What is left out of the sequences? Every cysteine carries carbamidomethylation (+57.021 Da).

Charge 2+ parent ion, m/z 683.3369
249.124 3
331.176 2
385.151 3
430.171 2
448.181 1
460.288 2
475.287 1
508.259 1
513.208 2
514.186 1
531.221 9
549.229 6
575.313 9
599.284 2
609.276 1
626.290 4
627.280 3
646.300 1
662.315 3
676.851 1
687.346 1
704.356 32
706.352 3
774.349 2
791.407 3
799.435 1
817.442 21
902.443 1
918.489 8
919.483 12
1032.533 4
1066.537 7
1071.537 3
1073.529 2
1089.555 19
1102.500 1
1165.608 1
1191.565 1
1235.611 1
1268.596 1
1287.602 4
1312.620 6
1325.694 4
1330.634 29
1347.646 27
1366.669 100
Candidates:
* EFGNTLEDK[hydroxyisobutyryl]AR (fairly confident, 90%)
Chemical formula: C58H92N16O22; Precursor error: +1.5 ppm; Bond coverage: 7 of 10; Protein's organism: Mus musculus; Measured neutral mass: 1364.659 Da
Marked peaks: y5 at 704.356 | y6 at 817.442 | y9 at 1089.555 | b5-H2O at 531.221 | y4 at 575.313 | y7 at 918.489 | b5 at 549.229 | y8 at 1032.533 | a2 at 249.124 | b6 at 662.315 | y9-H2O at 1071.537 | y3 at 460.288 | b4-H2O at 430.171 | y6-H2O at 799.435 | b9-H2O at 1102.500 | b4 at 448.181 | y8-NH3++ at 508.259

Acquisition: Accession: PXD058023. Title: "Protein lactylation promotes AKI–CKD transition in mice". organism=Mus musculus. Experimental condition: material: kidney. The protease used was trypsin. For these measurements the instrument was timsTOF Pro. Fragment peaks have been charge-reduced to 1+ wherever their charge could be determined.